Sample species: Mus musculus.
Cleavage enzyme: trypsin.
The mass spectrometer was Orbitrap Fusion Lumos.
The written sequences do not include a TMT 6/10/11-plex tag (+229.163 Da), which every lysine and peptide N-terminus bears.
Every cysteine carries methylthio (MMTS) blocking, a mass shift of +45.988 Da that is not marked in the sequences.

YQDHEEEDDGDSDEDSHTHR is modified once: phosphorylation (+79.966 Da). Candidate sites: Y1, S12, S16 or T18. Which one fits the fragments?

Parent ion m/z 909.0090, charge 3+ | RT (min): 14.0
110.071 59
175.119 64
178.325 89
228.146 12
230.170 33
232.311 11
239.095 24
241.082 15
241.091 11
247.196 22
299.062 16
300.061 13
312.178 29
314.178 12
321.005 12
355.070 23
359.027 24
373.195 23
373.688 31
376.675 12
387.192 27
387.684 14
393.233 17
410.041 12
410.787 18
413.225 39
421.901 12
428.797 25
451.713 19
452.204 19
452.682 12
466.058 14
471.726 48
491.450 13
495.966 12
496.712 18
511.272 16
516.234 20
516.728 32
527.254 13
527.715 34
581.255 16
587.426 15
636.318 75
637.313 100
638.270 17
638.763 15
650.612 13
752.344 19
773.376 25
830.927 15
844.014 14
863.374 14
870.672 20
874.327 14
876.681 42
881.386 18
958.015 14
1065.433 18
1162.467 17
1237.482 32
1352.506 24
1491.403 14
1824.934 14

The ion evidence from y5 at 637.313, y6 at 752.344 and y7 at 881.386 matches a modified S12 and not a modification on S16. On the basis of y3 at 413.225, y5 at 637.313 and y6 at 752.344, the site that fits is S12, not T18. The ions b4^2+ at 387.192, b3 at 636.318 and b4 at 773.376 fit S12 and not Y1. So it is S12: YQDHEEEDDGDS[Phospho]DEDSHTHR.

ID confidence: near certain
Interpreted peaks: 110.071 [immonium H] | 175.119 [y1] | 230.170 [whole tag] | 312.178 [y2] | 376.675 [y6^2+] | 387.192 [b4^2+] | 393.233 [b1] | 413.225 [y3] | 451.713 [b5^2+] | 516.234 [b6^2+] | 636.318 [b3] | 637.313 [y5] | 638.270 [b8^2+] | 752.344 [y6] | 773.376 [b4] | 863.374 [y7-18] | 881.386 [y7] | 1065.433 [y9-98] | 1237.482 [y11-98] | 1352.506 [y12-98]